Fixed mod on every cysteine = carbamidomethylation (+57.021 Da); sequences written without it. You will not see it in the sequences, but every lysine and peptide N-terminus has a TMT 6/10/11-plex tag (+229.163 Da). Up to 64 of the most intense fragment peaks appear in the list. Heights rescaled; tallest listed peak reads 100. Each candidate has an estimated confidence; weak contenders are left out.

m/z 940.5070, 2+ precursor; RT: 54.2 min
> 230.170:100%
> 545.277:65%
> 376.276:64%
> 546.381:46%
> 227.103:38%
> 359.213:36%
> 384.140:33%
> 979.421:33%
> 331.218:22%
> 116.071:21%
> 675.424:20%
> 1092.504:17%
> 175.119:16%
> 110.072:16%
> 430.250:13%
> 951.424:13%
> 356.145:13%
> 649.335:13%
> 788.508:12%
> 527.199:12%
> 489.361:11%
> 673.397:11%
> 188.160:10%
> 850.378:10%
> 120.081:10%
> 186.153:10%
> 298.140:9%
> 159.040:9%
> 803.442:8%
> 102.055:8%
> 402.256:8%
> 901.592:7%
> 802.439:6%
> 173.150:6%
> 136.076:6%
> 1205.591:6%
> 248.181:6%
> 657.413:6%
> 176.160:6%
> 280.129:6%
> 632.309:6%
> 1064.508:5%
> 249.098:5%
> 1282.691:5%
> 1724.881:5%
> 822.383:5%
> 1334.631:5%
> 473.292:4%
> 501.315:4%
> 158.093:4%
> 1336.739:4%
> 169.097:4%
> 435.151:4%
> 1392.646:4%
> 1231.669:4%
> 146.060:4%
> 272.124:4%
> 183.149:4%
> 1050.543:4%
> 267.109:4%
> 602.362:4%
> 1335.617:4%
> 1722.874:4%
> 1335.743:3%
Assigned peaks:
376.276	y1 +K
489.361	y2 +L
546.381	y3 +G
675.424	y4 +E
788.508	y5 +I
901.592	y6 +I
1335.743	y9 +SW[Dioxidation]E
359.213	b1 +E
430.250	b2 +A
545.277	b3 +D
632.309	b4 +S
850.378	b5 +W[Dioxidation]
979.421	b6 +E
1092.504	b7 +I
1205.591	b8 +I
1334.631	b9 +E
657.413	y4-H2O
1231.669	y8-NH3
331.218	a1
402.256	a2
822.383	a5
951.424	a6
1064.508	a7
435.151	internal SW[Dioxidation]E
102.055	E immonium
230.170	intact tag
1336.739	y9 iso1
ID: EADSW[Dioxidation]EIIEGLK
Posterior probability: 90%
Formula: C78[13C]8H136N16[15N]2O28; Monoisotopic mass: 1878.9981 Da; Precursor mass error: +0.7 ppm; Explained intensity: 62%; Bonds covered: 11 of 11; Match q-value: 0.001; Protein's organism: Mus musculus; Measured neutral mass: 1878.999 Da; Order not shown by the fragments: none

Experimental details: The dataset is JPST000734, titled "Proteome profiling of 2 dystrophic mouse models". Sample species: Mus musculus. The enzyme used for digestion was trypsin. Run on Q Exactive, fragmented with HCD.